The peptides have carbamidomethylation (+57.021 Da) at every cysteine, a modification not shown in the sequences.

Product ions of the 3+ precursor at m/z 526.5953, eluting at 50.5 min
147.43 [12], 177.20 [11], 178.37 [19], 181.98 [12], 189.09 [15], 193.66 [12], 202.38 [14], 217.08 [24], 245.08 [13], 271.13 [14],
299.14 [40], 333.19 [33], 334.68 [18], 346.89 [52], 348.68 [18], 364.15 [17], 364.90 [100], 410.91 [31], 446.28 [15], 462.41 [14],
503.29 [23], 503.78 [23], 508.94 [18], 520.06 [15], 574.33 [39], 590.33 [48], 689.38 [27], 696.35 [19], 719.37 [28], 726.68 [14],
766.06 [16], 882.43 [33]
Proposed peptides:
1) PSFHQVYESGLGTR: 99%
Modified residues: none | Formula: C70H104N20O22 | Theoretical neutral mass: 1576.7634 Da | Error: +0.4 ppm | Bond coverage: 7 of 13 | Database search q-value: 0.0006 | Termini: one end was not made by the enzyme
Assigned peaks: 299.14 b5++, 333.19 y3+, 348.68 b6++, 446.28 y4+, 503.29 y5+, 590.33 y6+, 696.35 b6+, 719.37 y7+, 882.43 y8+

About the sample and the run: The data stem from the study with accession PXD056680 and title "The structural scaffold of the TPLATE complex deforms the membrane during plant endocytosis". Sample: Arabidopsis thaliana. The proteins were cleaved with trypsin.